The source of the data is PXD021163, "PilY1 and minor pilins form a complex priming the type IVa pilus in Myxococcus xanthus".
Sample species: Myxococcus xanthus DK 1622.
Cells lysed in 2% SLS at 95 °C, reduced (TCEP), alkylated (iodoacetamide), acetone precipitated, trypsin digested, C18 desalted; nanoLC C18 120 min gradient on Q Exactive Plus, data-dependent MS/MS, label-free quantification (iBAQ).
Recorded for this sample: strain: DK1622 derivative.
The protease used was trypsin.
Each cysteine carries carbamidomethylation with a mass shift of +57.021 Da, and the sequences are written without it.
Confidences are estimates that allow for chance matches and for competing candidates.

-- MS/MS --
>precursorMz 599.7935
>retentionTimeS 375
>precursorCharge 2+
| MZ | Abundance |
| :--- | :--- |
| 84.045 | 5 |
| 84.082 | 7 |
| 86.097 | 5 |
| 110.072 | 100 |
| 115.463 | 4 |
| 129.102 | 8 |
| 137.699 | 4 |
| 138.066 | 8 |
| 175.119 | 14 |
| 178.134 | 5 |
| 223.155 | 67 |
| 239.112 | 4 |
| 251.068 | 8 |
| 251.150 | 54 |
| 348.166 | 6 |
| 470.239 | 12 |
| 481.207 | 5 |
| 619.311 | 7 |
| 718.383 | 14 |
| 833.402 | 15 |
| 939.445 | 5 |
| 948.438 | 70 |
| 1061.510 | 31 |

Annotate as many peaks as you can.
y1 +R (175.119) | y6 (619.311) | y7 +V (718.383) | y8 +D (833.402) | y9 +D (948.438) | y10 +L (1061.510) | b2 +HL (251.150) | b4 +DD (481.207) | b3-H2O (348.166) | a2 (223.155) | Q-NH3 immonium (84.045) | L/I immonium (86.097) | H immonium (110.072)

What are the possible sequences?
HLDDVQSGTAR - confident